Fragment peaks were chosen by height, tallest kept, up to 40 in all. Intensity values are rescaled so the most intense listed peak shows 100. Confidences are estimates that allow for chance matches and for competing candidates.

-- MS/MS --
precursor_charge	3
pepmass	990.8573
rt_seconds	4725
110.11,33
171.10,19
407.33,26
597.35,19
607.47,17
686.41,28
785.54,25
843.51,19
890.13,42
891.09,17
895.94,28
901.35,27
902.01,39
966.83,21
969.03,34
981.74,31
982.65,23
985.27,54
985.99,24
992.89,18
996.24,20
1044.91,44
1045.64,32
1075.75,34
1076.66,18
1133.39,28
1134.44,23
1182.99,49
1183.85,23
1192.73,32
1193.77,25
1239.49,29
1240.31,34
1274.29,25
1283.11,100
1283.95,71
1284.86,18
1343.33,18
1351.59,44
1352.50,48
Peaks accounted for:
- y6, 686.41
- y7 +V, 785.54
- y9 +PV, 981.74
- y11 +PN, 1192.73
- y19(2+), 1075.75
- y20(2+) +D, 1133.39
- y21(2+) +V, 1182.99
- y22(2+) +L, 1239.49
- y23(2+) +S, 1283.11
- y24(2+) +H, 1351.59
- y24(3+), 901.35
- b2 +AV, 171.10
- b4 +VH, 407.33
- b6 +SL, 607.47
- b16(2+), 890.13
- precursor-H2O(3+), 985.27
- imm. H, 110.11
- y9 M+1, 982.65
- y11 M+1, 1193.77
Assignment: AVVHSLVDVDRLESEEPNPVVAELPTR
Posterior probability: 0.90
Next best: n/a
Modifications: none
Elemental formula: C129H212N36O44
Matched intensity: 53%
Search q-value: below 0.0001
Source protein: ICE family protease (Caspase) p20 domain-containing protein (TGME49_278975, S8ESH8)
Protein positions: 543-569
Organism: Toxoplasma gondii
Measured neutral mass: 2969.550 Da
Order not fixed by the main ion series: A1-V2, V9-E16, P17-N18, P19-V20, A22-R27

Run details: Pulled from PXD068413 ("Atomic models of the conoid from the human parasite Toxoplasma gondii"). Material from Toxoplasma gondii was analysed. Proteolytic enzyme: trypsin. Spectrometer: Orbitrap Eclipse. The fragment scans are low resolution (about ±0.5 m/z).